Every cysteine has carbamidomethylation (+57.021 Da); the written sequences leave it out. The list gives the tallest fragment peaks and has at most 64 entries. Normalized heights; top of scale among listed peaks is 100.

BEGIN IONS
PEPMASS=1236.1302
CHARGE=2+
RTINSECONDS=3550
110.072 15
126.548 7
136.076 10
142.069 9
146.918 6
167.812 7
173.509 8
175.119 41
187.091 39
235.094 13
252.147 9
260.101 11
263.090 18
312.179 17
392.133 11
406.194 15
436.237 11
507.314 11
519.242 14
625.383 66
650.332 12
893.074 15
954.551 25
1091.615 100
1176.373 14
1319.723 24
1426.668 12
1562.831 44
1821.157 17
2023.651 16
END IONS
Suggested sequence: MMEYLLQGSVLDHSLESLIHR (90%)
Mods: none
Calculated monoisotopic mass: 2470.2349 Da
Precursor mass error: +4.4 ppm
Cleavages seen: 9 of 20
Protein match: Mediator of RNA polymerase II transcription subunit 18 (MED18, Q9BUE0)
Protein positions: 18-38
Precursor neutral mass: 2470.246 Da
Peak identities: 110.072 (imm(H)), 136.076 (imm(Y)), 175.119 (y1), 235.094 (a2), 263.090 (b2), 312.179 (y2), 392.133 (b3), 625.383 (y5), 954.551 (y8), 1091.615 (y9), 1319.723 (y11), 1562.831 (y14)

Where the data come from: The sample is from Homo sapiens. Fragmentation was done with HCD.